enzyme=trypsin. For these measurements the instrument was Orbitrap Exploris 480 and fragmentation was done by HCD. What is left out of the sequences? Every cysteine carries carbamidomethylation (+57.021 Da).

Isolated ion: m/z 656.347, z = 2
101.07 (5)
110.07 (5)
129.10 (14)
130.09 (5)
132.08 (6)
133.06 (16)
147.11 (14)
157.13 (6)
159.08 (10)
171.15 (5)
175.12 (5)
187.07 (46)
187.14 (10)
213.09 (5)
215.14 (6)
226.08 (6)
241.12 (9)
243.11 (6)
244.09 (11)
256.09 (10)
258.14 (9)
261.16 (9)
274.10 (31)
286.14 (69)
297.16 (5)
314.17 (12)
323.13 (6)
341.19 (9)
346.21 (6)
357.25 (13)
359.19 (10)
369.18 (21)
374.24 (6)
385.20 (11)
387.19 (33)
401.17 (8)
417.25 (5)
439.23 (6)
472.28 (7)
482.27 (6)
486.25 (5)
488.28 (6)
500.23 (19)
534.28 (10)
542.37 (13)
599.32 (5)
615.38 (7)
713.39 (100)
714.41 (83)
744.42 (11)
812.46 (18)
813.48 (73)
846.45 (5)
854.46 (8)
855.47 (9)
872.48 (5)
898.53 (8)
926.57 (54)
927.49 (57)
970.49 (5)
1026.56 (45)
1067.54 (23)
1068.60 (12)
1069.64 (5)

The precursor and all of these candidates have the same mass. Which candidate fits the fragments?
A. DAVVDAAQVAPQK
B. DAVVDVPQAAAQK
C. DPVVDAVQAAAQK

B
Matched b and y ions: 8 for A, 12 for B and 5 for C.

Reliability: 0.99
Fragment ions:
101.07 imm. Q
129.10 y(1)-H2O
130.09 y(1)-NH3
147.11 y(1)
159.08 a(2)
187.07 b(2)
258.14 a(3)
286.14 b(3)
297.16 int PQA
314.17 int VVD
346.21 y(3)
385.20 b(4)
417.25 y(4)
439.23 int PQAAA
488.28 y(5)
500.23 b(5)
599.32 y(6)-NH3
713.39 y(7)
812.46 y(8)
927.49 y(9)
1026.56 y(10)